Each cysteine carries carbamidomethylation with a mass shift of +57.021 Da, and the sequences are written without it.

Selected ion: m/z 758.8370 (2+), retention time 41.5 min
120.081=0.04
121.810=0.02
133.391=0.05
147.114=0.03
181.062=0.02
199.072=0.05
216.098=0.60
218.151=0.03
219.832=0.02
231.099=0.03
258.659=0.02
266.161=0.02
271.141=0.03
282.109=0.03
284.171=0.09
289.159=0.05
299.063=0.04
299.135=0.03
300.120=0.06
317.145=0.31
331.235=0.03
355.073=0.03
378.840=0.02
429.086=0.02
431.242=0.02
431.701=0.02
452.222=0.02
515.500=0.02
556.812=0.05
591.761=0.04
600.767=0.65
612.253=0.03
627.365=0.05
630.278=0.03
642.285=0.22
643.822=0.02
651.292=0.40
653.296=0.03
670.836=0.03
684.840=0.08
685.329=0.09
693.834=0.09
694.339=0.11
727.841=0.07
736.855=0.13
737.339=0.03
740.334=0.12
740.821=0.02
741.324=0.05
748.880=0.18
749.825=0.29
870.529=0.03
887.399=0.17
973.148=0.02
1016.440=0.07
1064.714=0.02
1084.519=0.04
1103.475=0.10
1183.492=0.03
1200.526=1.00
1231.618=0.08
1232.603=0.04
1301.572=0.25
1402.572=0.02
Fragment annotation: 289.159 (y3), 452.222 (y4), 653.296 (y6), 740.334 (y7), 887.399 (y8), 1016.440 (y9), 1103.475 (y10), 1200.526 (y11), 600.767 (y11++), 1301.572 (y12), 651.292 (y12++), 216.098 (b2), 317.145 (b3), 630.278 (b6), 1183.492 (y11-NH3), 591.761 (y11-H2O++), 642.285 (y12-H2O++), 199.072 (b2-NH3), 299.135 (b3-H2O), 300.120 (b3-NH3), 612.253 (b6-H2O), 749.825 (precursor-H2O++), 120.081 (imm. F)
ID: SQTPSEFSSNYGGR (99%)
PTMs: none
Elemental formula: C63H93N19O25
Calculated monoisotopic mass: 1515.6590 Da
Intensity explained: 71%
Bonds covered: 9 of 13
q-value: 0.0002
Organism: Schizosaccharomyces pombe
Residues whose order the peaks leave open: S1-Q2, S9-N10, G12-R14

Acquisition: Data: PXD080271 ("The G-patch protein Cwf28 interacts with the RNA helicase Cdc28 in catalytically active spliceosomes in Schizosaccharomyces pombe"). Organism(s): Schizosaccharomyces pombe. Sample details: strain: h- cwf28-TAP::KanMX4; genotype: Cwf28 C-terminally TAP-tagged; material: tandem affinity purification eluate from cells; treatment: bait: Cwf28-TAP; medium: YE + 5S, 32 °C; extract: tandem affinity purification, tryptic digest. Digested with trypsin. Instrument: LTQ Orbitrap Elite, HCD.